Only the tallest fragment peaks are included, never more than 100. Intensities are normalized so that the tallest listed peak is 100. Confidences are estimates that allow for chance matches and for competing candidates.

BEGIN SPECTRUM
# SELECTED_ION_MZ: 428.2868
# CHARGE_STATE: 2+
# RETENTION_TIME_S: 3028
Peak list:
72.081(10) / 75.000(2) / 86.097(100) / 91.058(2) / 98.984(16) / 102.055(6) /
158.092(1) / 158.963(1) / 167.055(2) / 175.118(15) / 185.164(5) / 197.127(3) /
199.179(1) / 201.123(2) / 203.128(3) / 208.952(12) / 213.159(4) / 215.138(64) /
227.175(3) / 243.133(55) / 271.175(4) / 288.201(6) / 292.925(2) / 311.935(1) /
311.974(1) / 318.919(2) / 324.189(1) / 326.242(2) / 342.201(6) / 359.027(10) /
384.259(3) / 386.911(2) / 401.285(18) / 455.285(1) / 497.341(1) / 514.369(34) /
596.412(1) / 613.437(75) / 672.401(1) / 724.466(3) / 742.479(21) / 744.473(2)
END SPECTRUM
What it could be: {"ELVILLR": "about even", "LEVILLR": "about even"}
Precursor neutral mass: 854.559 Da
Assigned peaks, taking the likeliest candidate:
86.097: L/I immonium
613.437: y5
215.138: a2
243.133: b2
514.369: y4
401.285: y3
175.118: y1
72.081: V immonium
288.201: y2
342.201: b3
102.055: a1
185.164: int LV-CO
213.159: int LV
271.175: y2-NH3
384.259: y3-NH3
227.175: int IL
326.242: int LVI
158.092: y1-NH3
497.341: y4-NH3
455.285: b4
199.179: int IL-CO
596.412: y5-NH3
324.189: b3-H2O

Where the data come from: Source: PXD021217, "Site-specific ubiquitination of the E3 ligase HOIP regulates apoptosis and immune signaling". organism=Homo sapiens. Sample conditions: strain: HEK293T; material: cells; extract: GST-linear TUBE pulldown, in-gel tryptic digest. The enzyme used for digestion was trypsin. The peptide ions were fragmented by HCD; the mass spectrometer was Q Exactive.